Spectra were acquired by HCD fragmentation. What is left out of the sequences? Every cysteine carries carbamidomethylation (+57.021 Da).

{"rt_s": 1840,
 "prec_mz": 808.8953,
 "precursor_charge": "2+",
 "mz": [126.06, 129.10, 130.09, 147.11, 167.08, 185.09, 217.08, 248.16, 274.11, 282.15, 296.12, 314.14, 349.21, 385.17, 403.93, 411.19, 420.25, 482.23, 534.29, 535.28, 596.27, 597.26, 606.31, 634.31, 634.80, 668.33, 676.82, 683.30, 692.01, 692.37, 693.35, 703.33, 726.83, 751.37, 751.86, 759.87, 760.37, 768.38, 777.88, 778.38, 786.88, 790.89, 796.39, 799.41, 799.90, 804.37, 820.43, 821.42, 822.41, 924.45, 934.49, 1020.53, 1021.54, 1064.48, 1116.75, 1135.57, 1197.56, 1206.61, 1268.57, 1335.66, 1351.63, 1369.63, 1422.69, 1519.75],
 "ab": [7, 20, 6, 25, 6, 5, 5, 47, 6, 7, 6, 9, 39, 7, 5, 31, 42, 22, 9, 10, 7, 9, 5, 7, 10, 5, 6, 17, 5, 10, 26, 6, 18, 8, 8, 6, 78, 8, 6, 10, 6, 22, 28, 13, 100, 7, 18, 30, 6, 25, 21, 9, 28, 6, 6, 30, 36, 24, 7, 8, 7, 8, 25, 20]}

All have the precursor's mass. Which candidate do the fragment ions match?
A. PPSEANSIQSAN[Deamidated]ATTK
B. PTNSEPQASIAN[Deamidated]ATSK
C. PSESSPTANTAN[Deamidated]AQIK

A

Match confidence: 0.99
Marked peaks: 129.10 -> y1-H2O, 130.09 -> y1-NH3, 147.11 -> y1, 167.08 -> internal-PS-H2O, 185.09 -> internal-PS, 217.08 -> internal-SE, 248.16 -> y2, 274.11 -> internal-SAN[Deamidated], 282.15 -> b3, 314.14 -> internal-PSE, 349.21 -> y3, 385.17 -> internal-PSEA, 411.19 -> b4, 420.25 -> y4, 482.23 -> b5, 535.28 -> y5, 596.27 -> b6, 606.31 -> y6, 668.33 -> y13 2+, 683.30 -> b7, 693.35 -> y7, 703.33 -> y14-NH3 2+, 751.37 -> y15-H2O 2+, 751.86 -> y15-NH3 2+, 760.37 -> y15 2+, 778.38 -> b8-H2O, 796.39 -> b8, 799.90 -> precursor-H2O 2+, 804.37 -> y8-NH3, 924.45 -> b9, 934.49 -> y9, 1021.54 -> y10, 1135.57 -> y11, 1197.56 -> b12, 1206.61 -> y12, 1335.66 -> y13, 1351.63 -> b14-H2O, 1369.63 -> b14, 1422.69 -> y14, 1519.75 -> y15